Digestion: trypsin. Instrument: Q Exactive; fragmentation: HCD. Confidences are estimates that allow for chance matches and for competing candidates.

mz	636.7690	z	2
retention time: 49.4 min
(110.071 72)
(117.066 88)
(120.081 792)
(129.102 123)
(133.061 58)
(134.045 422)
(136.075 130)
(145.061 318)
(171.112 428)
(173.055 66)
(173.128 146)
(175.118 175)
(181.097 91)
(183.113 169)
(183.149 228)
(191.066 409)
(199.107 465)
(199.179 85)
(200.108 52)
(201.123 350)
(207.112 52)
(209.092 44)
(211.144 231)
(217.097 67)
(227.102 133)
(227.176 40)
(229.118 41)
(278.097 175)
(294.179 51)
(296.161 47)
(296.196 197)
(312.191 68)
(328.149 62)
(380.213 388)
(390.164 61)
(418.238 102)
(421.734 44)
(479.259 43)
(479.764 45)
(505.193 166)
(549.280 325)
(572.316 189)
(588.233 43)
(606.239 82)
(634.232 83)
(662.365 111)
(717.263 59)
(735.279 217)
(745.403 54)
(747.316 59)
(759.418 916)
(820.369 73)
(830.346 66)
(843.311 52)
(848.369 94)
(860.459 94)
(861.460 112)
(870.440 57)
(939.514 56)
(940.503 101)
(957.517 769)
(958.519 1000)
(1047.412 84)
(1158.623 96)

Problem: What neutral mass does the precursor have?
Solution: 1271.523 Da, the result of (m/z minus 1.00728) times 2.

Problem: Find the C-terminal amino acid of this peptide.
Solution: D = aspartate.

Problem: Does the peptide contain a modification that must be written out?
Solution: Modifications to report: none.

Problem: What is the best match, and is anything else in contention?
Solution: TPEYDELFSGD
ID confidence: 0.99

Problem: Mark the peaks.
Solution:
F immonium	120.081
b2	199.107
a2	171.112
y1	134.045
y2	191.066
b6	735.279
y3	278.097
int. PEYD	505.193
Y immonium	136.075
b7	848.369
b2-H2O	181.097
int. PEYDE	634.232
b5	606.239
a7	820.369
y2-H2O	173.055
b3	328.149
int. PEY	390.164
int. PEYDEL	747.316
b5-H2O	588.233